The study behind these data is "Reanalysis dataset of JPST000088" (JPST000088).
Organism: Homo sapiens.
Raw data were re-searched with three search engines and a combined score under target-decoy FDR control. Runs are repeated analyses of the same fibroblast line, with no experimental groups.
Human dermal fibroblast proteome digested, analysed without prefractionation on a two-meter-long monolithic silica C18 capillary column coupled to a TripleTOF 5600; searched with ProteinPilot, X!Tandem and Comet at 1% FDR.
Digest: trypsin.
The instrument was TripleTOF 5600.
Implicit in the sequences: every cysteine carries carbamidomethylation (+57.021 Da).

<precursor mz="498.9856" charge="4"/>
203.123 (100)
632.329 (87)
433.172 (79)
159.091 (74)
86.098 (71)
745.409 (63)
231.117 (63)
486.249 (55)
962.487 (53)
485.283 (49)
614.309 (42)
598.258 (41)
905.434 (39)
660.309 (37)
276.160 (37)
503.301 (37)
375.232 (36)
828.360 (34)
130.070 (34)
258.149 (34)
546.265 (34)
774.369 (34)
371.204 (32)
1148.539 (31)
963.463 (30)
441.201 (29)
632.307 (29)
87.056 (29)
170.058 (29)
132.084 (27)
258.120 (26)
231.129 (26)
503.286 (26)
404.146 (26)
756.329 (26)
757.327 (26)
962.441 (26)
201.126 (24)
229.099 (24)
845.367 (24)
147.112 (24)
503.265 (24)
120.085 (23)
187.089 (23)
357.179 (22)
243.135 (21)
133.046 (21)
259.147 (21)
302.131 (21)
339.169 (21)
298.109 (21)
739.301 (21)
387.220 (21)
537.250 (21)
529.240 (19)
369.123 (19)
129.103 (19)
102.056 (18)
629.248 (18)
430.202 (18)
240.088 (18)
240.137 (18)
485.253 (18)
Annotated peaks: 147.11 -> y1, 276.16 -> y2, 503.29 -> y4, 632.33 -> y5, 745.41 -> y6, 905.43 -> y7, 1148.54 -> y9, 231.12 -> b2, 433.17 -> b4, 546.27 -> b5, 660.31 -> b6, 845.37 -> b8, 129.10 -> y1-H2O, 258.15 -> y2-H2O, 130.07 -> y2-NH3^2, 486.25 -> y4-NH3, 614.31 -> y5-H2O, 756.33 -> b7-H2O, 757.33 -> b7-NH3, 828.36 -> b8-NH3, 203.12 -> a2, 632.31 -> a6, 243.14 -> LE internal, 339.17 -> EQV-H2O internal, 357.18 -> EQV internal, 86.10 -> imm L/I, 87.06 -> imm N, 102.06 -> imm E, 159.09 -> imm W
Likeliest peptide: MVSDINNAWGCLEQVEK - 0.99
Calculated monoisotopic mass: 1991.9081 Da
Intensity explained: 57%
Bonds covered: 11 of 16
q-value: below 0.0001
Species: Homo sapiens
Measured neutral mass: 1991.913 Da